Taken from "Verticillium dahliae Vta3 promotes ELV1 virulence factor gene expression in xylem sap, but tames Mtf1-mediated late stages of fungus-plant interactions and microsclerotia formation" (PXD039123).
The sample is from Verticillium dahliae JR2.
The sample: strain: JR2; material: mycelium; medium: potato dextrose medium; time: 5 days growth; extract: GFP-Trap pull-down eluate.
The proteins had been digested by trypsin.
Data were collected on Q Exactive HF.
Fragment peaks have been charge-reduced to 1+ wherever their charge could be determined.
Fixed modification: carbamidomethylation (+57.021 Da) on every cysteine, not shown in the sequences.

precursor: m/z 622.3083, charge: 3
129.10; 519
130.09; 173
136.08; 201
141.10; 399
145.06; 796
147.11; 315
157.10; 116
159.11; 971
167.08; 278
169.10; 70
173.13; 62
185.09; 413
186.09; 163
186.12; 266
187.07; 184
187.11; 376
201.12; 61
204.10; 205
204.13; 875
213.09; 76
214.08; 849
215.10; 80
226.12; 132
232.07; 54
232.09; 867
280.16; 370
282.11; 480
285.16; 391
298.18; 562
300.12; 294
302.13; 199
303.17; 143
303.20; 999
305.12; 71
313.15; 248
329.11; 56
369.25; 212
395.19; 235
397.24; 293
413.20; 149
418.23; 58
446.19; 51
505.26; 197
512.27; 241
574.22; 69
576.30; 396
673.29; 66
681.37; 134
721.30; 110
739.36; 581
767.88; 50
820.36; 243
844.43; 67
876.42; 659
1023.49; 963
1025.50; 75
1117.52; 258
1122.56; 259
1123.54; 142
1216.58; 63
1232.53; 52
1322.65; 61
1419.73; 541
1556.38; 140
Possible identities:
* SGSVDPSLVFHYASDVGK | high
Modified residues: none | Chemical formula: C83H125N21O28 | Calculated mass: 1863.9003 Da | Bonds covered: 15 of 17
Identified fragments:
129.10,y(1)-H2O
130.09,y(1)-NH3
136.08,imm Y
145.06,b(2)
147.11,y(1)
157.10,int. VG
167.08,int. PS-H2O
173.13,int. SL-CO
185.09,int. PS
186.12,y(2)-H2O
187.11,y(2)-NH3
201.12,int. SL
204.10,a(3)
204.13,y(2)
213.09,int. DP
214.08,b(3)-H2O
215.10,int. VD
232.09,b(3)
280.16,int. PSL-H2O
282.11,int. DPS-H2O
298.18,int. PSL
300.12,int. DPS
302.13,int. SVD
303.20,y(3)
313.15,b(4)-H2O
397.24,int. PSLV
413.20,int. DPSL
418.23,y(4)
446.19,b(5)
505.26,y(5)
576.30,y(6)
681.37,int. PSLVFH
739.36,y(7)
767.88,y(14)^2
876.42,y(8)
1023.49,y(9)
1122.56,y(10)
1322.65,y(12)
1419.73,y(13)